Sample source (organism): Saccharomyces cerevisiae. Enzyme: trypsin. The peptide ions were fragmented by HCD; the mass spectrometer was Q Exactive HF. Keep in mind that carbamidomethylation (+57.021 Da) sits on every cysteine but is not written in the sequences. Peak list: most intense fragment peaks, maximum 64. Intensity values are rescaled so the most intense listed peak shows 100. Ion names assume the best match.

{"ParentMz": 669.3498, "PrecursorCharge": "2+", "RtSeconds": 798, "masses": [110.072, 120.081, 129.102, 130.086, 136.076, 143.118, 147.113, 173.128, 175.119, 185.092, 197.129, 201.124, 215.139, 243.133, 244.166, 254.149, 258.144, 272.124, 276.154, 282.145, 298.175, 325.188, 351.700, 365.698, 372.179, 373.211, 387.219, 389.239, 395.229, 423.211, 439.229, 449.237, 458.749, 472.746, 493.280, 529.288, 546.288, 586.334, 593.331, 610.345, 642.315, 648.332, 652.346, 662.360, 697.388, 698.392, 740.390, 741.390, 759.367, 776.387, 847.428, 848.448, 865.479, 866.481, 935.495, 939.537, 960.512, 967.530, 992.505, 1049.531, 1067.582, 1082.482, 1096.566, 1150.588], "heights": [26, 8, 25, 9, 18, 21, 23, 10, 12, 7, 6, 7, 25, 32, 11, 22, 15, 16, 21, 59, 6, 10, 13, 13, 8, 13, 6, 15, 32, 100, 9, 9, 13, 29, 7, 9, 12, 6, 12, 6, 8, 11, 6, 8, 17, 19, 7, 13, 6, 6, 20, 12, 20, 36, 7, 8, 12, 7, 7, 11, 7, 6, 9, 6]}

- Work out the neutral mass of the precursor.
  1336.685 Da, from (m/z − 1.00728) × 2.

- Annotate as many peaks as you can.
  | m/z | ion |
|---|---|
| 147.113 | y1 +K |
| 276.154 | y2 +E |
| 373.211 | y3 +P |
| 697.388 | y6 +PNL |
| 865.479 | y8 +PA |
| 243.133 | b2 +IE |
| 372.179 | b3 +E |
| 129.102 | y1-H2O |
| 130.086 | y1-NH3 |
| 258.144 | y2-H2O |
| 848.448 | y8-NH3 |
| 215.139 | a2 |
| 325.188 | internal-PNL |
| 493.280 | internal-PAPNL |

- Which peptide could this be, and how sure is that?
  IEETPAPNLPEK
ID confidence: confident, 99%

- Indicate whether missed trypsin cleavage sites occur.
  The peptide contains none.

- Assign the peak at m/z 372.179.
  m/z 372.179 is due to b3, that is, the first 3 residues (IEE), charge 1+.

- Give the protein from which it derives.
  Urea amidolyase (DUR1,2, P32528), residues 869 to 880.

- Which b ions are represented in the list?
  b2 and b3.